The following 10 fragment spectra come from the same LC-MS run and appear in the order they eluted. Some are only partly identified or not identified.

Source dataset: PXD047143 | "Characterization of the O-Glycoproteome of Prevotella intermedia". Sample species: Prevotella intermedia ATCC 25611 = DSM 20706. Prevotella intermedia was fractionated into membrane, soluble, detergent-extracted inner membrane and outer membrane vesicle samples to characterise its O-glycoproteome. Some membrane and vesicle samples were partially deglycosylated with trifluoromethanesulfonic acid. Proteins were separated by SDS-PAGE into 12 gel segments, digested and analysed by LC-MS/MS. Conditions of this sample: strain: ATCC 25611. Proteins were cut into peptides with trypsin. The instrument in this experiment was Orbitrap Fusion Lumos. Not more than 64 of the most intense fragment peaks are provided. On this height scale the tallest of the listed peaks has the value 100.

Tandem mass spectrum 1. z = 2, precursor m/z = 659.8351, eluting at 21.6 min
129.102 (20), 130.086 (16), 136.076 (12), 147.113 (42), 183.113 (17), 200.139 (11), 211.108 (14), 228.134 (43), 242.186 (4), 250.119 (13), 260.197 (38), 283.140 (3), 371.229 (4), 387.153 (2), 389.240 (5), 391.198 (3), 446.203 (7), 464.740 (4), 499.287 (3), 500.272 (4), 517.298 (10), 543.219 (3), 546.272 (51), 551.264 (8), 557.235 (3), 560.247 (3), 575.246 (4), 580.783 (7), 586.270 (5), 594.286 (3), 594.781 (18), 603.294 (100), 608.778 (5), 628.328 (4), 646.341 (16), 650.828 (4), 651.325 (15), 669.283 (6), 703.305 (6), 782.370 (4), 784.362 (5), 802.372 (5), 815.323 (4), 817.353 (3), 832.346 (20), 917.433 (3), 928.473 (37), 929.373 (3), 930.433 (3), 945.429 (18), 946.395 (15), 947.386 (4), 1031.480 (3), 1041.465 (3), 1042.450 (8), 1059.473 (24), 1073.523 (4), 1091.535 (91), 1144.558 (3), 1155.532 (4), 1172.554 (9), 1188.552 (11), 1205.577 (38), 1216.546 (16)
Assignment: INYN(-nh3)GKEQEIK (confidence 75%)
Ions assigned: 129.10 = y1-H2O | 130.09 = y1-NH3 | 136.08 = immonium Y | 147.11 = y1 | 200.14 = a2 | 211.11 = b2-NH3 | 228.13 = b2 | 242.19 = y2-H2O | 260.20 = y2 | 283.14 = int. N(-nh3)GK | 371.23 = y3-H2O | 387.15 = int. EQE | 389.24 = y3 | 391.20 = b3 | 446.20 = int. YN(-nh3)GK | 464.74 = y8^2+ | 499.29 = y4-H2O | 500.27 = y4-NH3 | 517.30 = y4 | 546.27 = y9^2+ | 594.29 = y10-H2O^2+ | 594.78 = y10-NH3^2+ | 603.29 = y10^2+ | 628.33 = y5-H2O | 646.34 = y5 | 650.83 = p-H2O^2+ | 651.33 = p-NH3^2+ | 784.36 = b7-H2O | 802.37 = b7 | 928.47 = y8 | 930.43 = b8 | 1031.48 = a9 | 1041.47 = b9-H2O | 1042.45 = b9-NH3 | 1059.47 = b9 | 1073.52 = y9-H2O | 1091.54 = y9 | 1144.56 = a10 | 1155.53 = b10-NH3 | 1172.55 = b10 | 1188.55 = y10-NH3 | 1205.58 = y10

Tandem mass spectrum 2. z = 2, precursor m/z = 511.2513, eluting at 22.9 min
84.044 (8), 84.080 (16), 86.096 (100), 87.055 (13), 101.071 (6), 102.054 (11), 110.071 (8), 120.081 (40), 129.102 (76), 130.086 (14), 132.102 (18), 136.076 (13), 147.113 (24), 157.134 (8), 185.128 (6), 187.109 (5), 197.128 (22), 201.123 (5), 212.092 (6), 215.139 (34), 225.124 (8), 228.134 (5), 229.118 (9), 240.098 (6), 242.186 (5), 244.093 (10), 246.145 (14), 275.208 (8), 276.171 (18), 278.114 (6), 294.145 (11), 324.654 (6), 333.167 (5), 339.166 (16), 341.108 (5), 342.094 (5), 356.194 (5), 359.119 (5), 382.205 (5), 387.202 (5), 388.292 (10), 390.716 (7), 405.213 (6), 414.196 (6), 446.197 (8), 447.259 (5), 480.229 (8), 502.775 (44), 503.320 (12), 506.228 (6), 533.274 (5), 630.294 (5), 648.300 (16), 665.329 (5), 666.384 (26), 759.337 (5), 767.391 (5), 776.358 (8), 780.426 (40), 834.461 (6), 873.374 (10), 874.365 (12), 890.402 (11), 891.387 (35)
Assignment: FKEQDQNL (confidence 99%)
PTMs: none; Formula: C44H68N12O16; Share of listed intensity explained: 38%; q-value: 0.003; Stretches of unproven order: F1-K2
Ions assigned: 84.04 = immonium E-H2O | 84.08 = immonium K-NH3 | 86.10 = immonium L/I | 87.06 = immonium N | 101.07 = immonium Q | 102.05 = immonium E | 120.08 = immonium F | 132.10 = y1 | 228.13 = y2-H2O | 229.12 = y2-NH3 | 246.15 = y2 | 276.17 = b2 | 324.65 = b5^2+ | 356.19 = y3-H2O | 387.20 = b3-H2O | 405.21 = b3 | 533.27 = b4 | 630.29 = b5-H2O | 648.30 = b5 | 759.34 = b6-NH3 | 776.36 = b6 | 873.37 = b7-NH3 | 890.40 = b7

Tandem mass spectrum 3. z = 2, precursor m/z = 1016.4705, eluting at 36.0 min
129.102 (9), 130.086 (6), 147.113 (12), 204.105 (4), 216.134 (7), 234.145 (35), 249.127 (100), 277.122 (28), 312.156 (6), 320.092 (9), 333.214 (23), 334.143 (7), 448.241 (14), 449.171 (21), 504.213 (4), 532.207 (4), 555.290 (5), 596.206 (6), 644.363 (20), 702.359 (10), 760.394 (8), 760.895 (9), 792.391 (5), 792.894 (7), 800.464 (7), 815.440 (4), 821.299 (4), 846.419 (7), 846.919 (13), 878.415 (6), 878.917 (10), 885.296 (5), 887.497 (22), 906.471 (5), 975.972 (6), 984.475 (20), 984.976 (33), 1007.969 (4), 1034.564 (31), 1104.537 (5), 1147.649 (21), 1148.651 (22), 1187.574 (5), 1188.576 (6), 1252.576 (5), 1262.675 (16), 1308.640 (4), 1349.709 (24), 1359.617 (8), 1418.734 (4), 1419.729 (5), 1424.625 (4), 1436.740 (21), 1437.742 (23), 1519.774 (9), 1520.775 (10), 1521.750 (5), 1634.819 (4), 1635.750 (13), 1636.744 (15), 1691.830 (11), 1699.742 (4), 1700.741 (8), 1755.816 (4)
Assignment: M(diox)IGDM(ox)SSDIFSRPVDVSK (confidence 90%)
PTMs: dioxidation on M1 and oxidation on M5; Formula: C84H138N22O32S2; Share of listed intensity explained: 86%; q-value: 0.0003; Stretches of unproven order: M1-I2, P13-V14
Ions assigned: 129.10 = y1-H2O | 130.09 = y1-NH3 | 147.11 = y1 | 216.13 = y2-H2O | 234.15 = y2 | 249.13 = a2 | 277.12 = b2 | 312.16 = int. PVD | 320.09 = int. GDM(ox) | 333.21 = y3 | 334.14 = b3 | 448.24 = y4 | 449.17 = b4 | 532.21 = b5-CH4SO | 596.21 = b5 | 644.36 = y6 | 760.39 = y14-CH4SO^2+ | 760.90 = y14-CH4SO^2+ M+1 | 792.39 = y14^2+ | 792.89 = y14^2+ M+1 | 800.46 = y7 | 821.30 = b8-CH4SO | 846.42 = y16-CH4SO^2+ | 846.92 = y16-CH4SO^2+ M+1 | 878.42 = y16^2+ | 878.92 = y16^2+ M+1 | 885.30 = b8 | 887.50 = y8 | 984.48 = p-CH4SO^2+ | 984.98 = p-CH4SO^2+ M+1 | 1007.97 = p-NH3^2+ | 1034.56 = y9 | 1147.65 = y10 | 1148.65 = y10 M+1 | 1262.68 = y11 | 1349.71 = y12 | 1418.73 = y13-H2O | 1419.73 = y13-H2O M+1 | 1436.74 = y13 | 1437.74 = y13 M+1 | 1519.77 = y14-CH4SO | 1520.78 = y14-CH4SO M+1 | 1691.83 = y16-CH4SO | 1699.74 = b15 | 1700.74 = b15 M+1 | 1755.82 = y16

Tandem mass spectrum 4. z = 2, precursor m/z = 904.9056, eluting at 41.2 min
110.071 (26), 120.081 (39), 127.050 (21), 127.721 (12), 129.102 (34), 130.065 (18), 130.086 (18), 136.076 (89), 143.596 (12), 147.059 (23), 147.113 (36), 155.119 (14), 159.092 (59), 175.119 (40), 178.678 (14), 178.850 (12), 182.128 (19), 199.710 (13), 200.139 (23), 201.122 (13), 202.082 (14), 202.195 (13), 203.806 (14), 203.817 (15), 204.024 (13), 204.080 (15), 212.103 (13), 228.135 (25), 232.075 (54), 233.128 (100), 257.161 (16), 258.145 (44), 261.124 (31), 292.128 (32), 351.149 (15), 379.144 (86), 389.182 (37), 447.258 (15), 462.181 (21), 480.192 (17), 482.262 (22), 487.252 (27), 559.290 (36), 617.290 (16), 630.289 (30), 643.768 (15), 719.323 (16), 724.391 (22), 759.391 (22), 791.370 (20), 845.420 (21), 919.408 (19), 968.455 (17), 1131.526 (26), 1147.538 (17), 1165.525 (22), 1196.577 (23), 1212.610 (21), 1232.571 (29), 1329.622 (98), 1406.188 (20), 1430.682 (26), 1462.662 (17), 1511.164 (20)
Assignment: C(pam)GFTPTYDELEATYK (confidence 75%)
Ions assigned: 120.08 = immonium F | 129.10 = y1-H2O | 130.09 = y1-NH3 | 136.08 = immonium Y | 147.06 = a1 | 147.11 = y1 | 204.08 = a2 | 232.08 = b2 | 351.15 = a3 | 379.14 = b3 | 462.18 = b4-H2O | 480.19 = b4 | 482.26 = y4 | 719.32 = int. PTYDEL | 724.39 = y6 | 968.46 = y8 | 1131.53 = y9 | 1232.57 = y10 | 1329.62 = y11 | 1430.68 = y12

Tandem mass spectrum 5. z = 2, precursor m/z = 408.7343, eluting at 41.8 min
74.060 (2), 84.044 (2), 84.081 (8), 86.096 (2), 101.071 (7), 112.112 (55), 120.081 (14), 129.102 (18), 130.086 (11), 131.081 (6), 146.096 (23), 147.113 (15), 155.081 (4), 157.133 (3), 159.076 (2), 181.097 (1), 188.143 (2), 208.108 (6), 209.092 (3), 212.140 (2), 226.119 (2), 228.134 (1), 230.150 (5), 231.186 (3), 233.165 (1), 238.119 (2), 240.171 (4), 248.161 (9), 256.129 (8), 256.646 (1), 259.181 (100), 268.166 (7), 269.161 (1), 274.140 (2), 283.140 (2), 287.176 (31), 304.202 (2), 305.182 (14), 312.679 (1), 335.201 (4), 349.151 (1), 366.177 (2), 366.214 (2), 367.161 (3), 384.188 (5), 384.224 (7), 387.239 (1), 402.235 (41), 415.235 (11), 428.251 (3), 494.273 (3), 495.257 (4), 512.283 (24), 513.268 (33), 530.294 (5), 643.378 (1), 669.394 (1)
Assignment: (+26)-FLQPGTK (confidence 80%)
Ions assigned: 74.06 = immonium T | 84.04 = immonium Q-NH3 | 84.08 = immonium K-NH3 | 86.10 = immonium L/I | 101.07 = immonium Q | 120.08 = immonium F | 129.10 = y1-H2O | 130.09 = y1-NH3 | 131.08 = int. GT-CO | 146.10 = a1 | 147.11 = y1 | 155.08 = int. PG | 159.08 = int. GT | 226.12 = int. QP | 230.15 = y2-H2O | 238.12 = int. PGT-H2O | 248.16 = y2 | 256.13 = int. PGT | 256.65 = y5-H2O^2+ | 259.18 = a2 | 283.14 = int. QPG | 287.18 = b2 | 305.18 = y3 | 384.19 = int. QPGT | 384.22 = y4-H2O | 387.24 = a3 | 402.24 = y4 | 415.24 = b3 | 494.27 = b4-H2O | 495.26 = b4-NH3 | 512.28 = b4 | 513.27 = y5-NH3 | 530.29 = y5 | 643.38 = y6

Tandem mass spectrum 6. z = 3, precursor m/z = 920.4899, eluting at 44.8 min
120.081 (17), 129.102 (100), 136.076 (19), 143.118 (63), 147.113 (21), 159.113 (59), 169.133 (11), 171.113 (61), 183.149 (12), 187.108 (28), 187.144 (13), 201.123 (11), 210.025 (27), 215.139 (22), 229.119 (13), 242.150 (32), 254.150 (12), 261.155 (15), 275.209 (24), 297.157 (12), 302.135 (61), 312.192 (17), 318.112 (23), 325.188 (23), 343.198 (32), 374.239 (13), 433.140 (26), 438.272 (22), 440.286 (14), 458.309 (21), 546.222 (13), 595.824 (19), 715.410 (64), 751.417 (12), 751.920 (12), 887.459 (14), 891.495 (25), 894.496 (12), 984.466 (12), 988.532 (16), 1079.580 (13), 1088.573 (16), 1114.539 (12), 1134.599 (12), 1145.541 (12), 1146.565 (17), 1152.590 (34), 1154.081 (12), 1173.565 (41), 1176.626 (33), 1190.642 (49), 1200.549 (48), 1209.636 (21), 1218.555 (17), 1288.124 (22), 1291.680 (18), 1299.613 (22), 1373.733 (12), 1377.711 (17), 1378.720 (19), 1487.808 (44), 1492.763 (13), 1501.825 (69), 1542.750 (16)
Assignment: GLATLEDGMEIKPLTPAQYE(me)EALKK (confidence 20%) / GLATLEDGMEIKPLTPAQYEE(me)ALKK (confidence 20%)
The site of the modification is ambiguous.
Ions assigned, assuming the first: 129.10 = y1-H2O | 136.08 = immonium Y | 143.12 = a2 | 147.11 = y1 | 171.11 = b2 | 242.15 = b3 | 275.21 = y2 | 297.16 = int. PAQ | 312.19 = int. PLT | 318.11 = int. GME | 325.19 = b4-H2O | 343.20 = b4 | 433.14 = int. EDGM | 438.27 = b5-H2O | 440.29 = int. KPLT | 595.82 = y10^2+ | 751.42 = y13^2+ | 751.92 = y13^2+ M+1 | 894.50 = y7 | 1152.59 = y20^2+ | 1190.64 = y10 | 1291.68 = y11 | 1501.83 = y13

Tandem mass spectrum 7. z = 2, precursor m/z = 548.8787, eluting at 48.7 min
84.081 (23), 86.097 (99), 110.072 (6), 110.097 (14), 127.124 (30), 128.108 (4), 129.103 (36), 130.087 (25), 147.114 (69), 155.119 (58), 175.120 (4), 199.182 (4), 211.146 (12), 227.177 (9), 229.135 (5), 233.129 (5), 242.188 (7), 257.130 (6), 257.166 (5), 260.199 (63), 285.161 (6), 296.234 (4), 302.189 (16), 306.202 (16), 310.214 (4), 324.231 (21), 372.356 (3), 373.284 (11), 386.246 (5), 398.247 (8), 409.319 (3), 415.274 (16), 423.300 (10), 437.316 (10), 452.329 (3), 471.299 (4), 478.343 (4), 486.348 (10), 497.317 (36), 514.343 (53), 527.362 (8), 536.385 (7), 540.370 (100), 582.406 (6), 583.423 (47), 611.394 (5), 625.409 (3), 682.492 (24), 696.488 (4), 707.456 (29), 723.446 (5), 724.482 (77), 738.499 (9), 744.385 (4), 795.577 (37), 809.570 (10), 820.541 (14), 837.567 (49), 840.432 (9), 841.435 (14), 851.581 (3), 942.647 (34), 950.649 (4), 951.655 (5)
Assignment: (+26)-KFIVPLIIK (confidence 90%)
PTMs: an acetaldehyde adduct on the N-terminus; Share of listed intensity explained: 88%; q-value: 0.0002; Stretches of unproven order: none
Ions assigned: 84.08 = immonium K-NH3 | 86.10 = immonium L/I | 127.12 = a1 | 129.10 = y1-H2O | 130.09 = y1-NH3 | 147.11 = y1 | 155.12 = b1 | 199.18 = int. LI-CO | 211.15 = int. PL | 227.18 = int. LI | 242.19 = y2-H2O | 260.20 = y2 | 285.16 = b2-NH3 | 302.19 = b2 | 306.20 = b5^2+ | 310.21 = int. IVP | 324.23 = int. PLI | 373.28 = y3 | 398.25 = b3-NH3 | 415.27 = b3 | 423.30 = int. IVPL | 437.32 = int. PLII | 486.35 = a4 | 497.32 = b4-NH3 | 514.34 = b4 | 540.37 = p-NH3^2+ | 583.42 = y5 | 611.39 = b5 | 682.49 = y6 | 696.49 = a6 | 707.46 = b6-NH3 | 724.48 = b6 | 795.58 = y7 | 809.57 = a7 | 820.54 = b7-NH3 | 837.57 = b7 | 942.65 = y8 | 950.65 = b8 | 951.66 = b8 M+1

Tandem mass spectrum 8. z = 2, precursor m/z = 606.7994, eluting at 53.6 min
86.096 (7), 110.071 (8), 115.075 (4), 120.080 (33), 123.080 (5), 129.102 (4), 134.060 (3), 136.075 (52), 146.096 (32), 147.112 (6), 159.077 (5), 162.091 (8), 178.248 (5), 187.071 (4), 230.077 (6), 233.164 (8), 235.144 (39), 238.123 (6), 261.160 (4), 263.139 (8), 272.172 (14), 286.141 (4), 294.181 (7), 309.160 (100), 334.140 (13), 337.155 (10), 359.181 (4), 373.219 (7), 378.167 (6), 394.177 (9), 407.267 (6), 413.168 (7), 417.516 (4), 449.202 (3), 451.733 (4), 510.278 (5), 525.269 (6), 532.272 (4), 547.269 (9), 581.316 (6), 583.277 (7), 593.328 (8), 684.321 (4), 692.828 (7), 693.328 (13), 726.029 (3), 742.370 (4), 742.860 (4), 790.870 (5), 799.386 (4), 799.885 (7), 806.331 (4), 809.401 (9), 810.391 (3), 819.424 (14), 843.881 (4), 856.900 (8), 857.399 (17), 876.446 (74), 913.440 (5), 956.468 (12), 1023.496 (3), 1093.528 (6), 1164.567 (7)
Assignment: (+26)-YFGPEGELFK (confidence 80%)
Ions assigned: 86.10 = immonium L/I | 120.08 = immonium F | 129.10 = y1-H2O | 136.08 = immonium Y | 147.11 = y1 | 159.08 = int. EG-CO | 162.09 = a1 | 187.07 = int. EG | 233.16 = int. LF-CO | 261.16 = int. LF | 294.18 = y2 | 309.16 = a2 | 337.16 = b2 | 394.18 = b3 | 407.27 = y3 | 413.17 = int. PEGE | 593.33 = y5 | 806.33 = b7 | 819.42 = y7 | 876.45 = y8

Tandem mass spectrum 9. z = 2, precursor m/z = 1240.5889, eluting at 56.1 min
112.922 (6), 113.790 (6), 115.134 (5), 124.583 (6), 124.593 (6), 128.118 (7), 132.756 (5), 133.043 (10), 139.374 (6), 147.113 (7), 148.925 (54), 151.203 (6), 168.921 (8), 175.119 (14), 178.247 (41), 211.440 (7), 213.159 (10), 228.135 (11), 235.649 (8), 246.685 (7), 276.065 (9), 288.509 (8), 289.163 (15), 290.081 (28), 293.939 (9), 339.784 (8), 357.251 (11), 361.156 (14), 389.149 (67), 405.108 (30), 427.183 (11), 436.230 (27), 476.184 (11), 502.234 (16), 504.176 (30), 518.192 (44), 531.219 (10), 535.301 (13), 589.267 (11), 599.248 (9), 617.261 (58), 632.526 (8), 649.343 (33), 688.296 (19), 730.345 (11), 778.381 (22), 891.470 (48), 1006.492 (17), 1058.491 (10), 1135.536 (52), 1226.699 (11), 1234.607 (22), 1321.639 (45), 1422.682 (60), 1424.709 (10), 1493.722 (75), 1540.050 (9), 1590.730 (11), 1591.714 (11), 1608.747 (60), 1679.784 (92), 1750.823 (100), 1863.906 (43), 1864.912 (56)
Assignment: LN(deam)C(cam)EVIAADATSVEDLENVFNR (confidence 98%)
PTMs: deamidation on N2 and carbamidomethylation on C3; Formula: C104H166N28O40S; Share of listed intensity explained: 79%; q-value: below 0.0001; Stretches of unproven order: L1-C3
Ions assigned: 133.04 = immonium C(cam) | 175.12 = y1 | 213.16 = int. VI | 276.07 = int. N(deam)C(cam) | 289.16 = y2 | 290.08 = int. C(cam)E | 361.16 = a3 | 389.15 = b3 | 405.11 = int. N(deam)C(cam)E | 436.23 = y3 | 502.23 = int. C(cam)EVI | 504.18 = int. N(deam)C(cam)EV | 518.19 = b4 | 535.30 = y4 | 589.27 = a5 | 599.25 = b5-H2O | 617.26 = b5 | 649.34 = y5 | 730.35 = b6 | 778.38 = y6 | 891.47 = y7 | 1006.49 = y8 | 1058.49 = b10 | 1135.54 = y9 | 1234.61 = y10 | 1321.64 = y11 | 1422.68 = y12 | 1493.72 = y13 | 1590.73 = y14-H2O | 1591.71 = y14-NH3 | 1608.75 = y14 | 1679.78 = y15 | 1750.82 = y16 | 1863.91 = y17 | 1864.91 = y17 M+1

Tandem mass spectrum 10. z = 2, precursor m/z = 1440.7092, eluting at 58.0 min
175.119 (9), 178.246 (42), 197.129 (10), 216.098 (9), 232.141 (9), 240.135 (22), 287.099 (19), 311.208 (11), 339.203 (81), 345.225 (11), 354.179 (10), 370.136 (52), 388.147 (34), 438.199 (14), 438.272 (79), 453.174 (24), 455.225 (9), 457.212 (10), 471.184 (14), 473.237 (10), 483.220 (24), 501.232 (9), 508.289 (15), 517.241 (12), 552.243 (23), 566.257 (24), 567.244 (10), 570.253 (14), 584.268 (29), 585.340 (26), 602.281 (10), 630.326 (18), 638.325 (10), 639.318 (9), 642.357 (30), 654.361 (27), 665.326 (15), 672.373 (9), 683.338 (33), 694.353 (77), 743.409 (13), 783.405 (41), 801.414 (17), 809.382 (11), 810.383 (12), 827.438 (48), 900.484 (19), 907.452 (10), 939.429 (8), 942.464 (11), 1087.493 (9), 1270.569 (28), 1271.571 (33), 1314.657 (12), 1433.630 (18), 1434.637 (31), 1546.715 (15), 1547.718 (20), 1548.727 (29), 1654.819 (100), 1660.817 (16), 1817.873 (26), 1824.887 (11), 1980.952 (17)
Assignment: (+26)-GGVVVFSEVYYPGWSATIDGQPAELGR (confidence 90%)
PTMs: an acetaldehyde adduct on the N-terminus; Share of listed intensity explained: 42%; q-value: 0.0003; Stretches of unproven order: G1-V3, P12-W14, S15-I18, G20-Q21, P22-E24
Ions assigned: 175.12 = y1 | 232.14 = y2 | 240.14 = b3 | 311.21 = a4 | 339.20 = b4 | 345.23 = y3 | 354.18 = int. GQPA | 438.27 = b5 | 585.34 = b6 | 642.36 = y6 | 654.36 = b7-H2O | 672.37 = b7 | 783.41 = b8-H2O | 801.41 = b8 | 827.44 = y8 | 900.48 = b9 | 942.46 = y9 | 1314.66 = y13 | 1654.82 = y16 | 1817.87 = y17 | 1980.95 = y18